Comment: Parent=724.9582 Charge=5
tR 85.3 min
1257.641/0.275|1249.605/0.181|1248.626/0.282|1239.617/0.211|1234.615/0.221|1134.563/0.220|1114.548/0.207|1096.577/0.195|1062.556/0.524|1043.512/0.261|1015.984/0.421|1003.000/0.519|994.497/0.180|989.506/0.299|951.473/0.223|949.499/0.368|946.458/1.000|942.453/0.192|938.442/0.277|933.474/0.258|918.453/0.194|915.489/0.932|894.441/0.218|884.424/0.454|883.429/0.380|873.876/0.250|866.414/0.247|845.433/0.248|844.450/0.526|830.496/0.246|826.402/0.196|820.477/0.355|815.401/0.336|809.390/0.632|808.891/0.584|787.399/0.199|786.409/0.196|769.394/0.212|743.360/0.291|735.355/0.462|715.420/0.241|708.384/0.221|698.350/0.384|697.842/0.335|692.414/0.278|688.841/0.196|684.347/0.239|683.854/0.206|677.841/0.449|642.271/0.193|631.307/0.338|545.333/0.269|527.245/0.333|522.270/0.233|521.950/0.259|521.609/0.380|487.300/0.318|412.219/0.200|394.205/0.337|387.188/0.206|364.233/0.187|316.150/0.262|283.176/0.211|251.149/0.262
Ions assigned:
- 545.333: y(4)
- 692.414: y(5) +F
- 820.477: y(6) +Q
- 949.499: y(7) +E
- 1096.577: y(8) +F
- 677.841: y(11) 2+ +SGN
- 735.355: y(12) 2+ +D
- 808.891: y(13) 2+ +F
- 951.473: y(16) 2+ +DGI
- 1015.984: y(17) 2+ +E
- 815.401: b(6)
- 1043.512: b(8) +LD
- 1257.641: b(10) +LT
- 697.842: b(11) 2+ +H
- 946.458: b(16) 2+
- 631.307: b(16) 3+
- 1003.000: b(17) 2+ +I
- 942.453: y(16)-H2O 2+
- 1239.617: b(10)-H2O
- 688.841: b(11)-H2O 2+
- 787.399: b(13)-NH3 2+
- 994.497: b(17)-NH3 2+
- 698.350: b(11) 2+ M+1
- 809.390: y(13) 2+ M+1
Candidate peptides:
1. STWRFHLDLTHPVEDGIFDSGNFEQFLREK (0.99)
PTMs: none
Molecular formula: C165H238N44O49
Theoretical neutral mass: 3619.7484 Da
Taxon: Mus musculus
Stretches of unproven order: S1-H6, L7-D8, L9-T10, P12-V13, D15-G16, S20-N22, L27-K30

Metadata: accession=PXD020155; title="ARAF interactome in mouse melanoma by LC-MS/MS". The sample material stems from Mus musculus. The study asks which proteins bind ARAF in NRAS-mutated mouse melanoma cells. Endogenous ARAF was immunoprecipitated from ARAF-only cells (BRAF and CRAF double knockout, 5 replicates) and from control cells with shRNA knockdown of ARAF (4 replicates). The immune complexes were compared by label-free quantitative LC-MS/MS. Sample conditions: strain: NRAS-mutated mouse melanoma cells; material: cultured melanoma cells; medium: HAM F-12 with 10% fetal bovine serum; extract: anti-ARAF immunoprecipitation, on-bead tryptic digest. Enzymatic digestion was performed using trypsin. Fragment spectra were generated by HCD and measured on Q Exactive HF-X.